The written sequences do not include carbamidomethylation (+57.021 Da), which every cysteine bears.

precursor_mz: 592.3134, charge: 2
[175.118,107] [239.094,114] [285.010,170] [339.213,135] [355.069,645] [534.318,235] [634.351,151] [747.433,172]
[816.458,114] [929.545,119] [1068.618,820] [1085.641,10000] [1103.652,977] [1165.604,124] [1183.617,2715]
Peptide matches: {"RIS[Phospho]ITSLTGR": "90%"}
Modified residues: phosphorylation on S3
Calculated mass: 1182.6122 Da
Precursor error: +0.1 ppm
Share of listed intensity explained: 21%
Bond coverage: 3 of 9
Observed mass: 1182.612 Da
Peak annotations:
ion	m/z
y1	175.118
b3-H3PO4	339.213
y6	634.351
y7	747.433
y8-H3PO4	816.458
y9-H3PO4	929.545
precursor	1183.617

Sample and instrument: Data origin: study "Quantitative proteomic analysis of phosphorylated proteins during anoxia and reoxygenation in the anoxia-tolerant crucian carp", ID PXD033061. The sample was prepared from Carassius carassius. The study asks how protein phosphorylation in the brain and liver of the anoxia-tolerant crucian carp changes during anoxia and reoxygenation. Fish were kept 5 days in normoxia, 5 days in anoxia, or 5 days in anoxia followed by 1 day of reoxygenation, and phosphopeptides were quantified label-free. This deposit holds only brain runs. Sample details: material: brain; extract: phosphopeptides (TiO2 enrichment). Protease used: trypsin. Instrument | Q Exactive.